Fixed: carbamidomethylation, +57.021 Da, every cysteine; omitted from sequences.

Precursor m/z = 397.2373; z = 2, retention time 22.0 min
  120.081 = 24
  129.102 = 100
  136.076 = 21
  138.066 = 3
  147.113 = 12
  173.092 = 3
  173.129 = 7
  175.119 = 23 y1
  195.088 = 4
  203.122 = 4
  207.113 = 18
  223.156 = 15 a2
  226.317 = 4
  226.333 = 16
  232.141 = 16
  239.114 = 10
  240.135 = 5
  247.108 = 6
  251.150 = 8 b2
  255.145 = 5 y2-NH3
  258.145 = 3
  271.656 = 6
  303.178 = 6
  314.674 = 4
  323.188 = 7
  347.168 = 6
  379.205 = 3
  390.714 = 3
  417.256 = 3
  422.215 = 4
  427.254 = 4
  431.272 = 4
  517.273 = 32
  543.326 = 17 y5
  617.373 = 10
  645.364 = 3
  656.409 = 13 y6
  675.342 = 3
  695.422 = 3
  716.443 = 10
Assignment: HLGTIPR
Est. probability: 0.60
Close rivals: HLTPLGR (prob. 0.35)
The evidence is split between these peptides.
Neutral mass: 792.460 Da

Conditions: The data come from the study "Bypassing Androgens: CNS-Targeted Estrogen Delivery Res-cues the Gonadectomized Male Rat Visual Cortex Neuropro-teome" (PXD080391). Derived from Rattus norvegicus. The sample: strain: Brown Norway; material: visual cortex. Enzymatic digestion was performed using trypsin. Acquired on Orbitrap Exploris 480.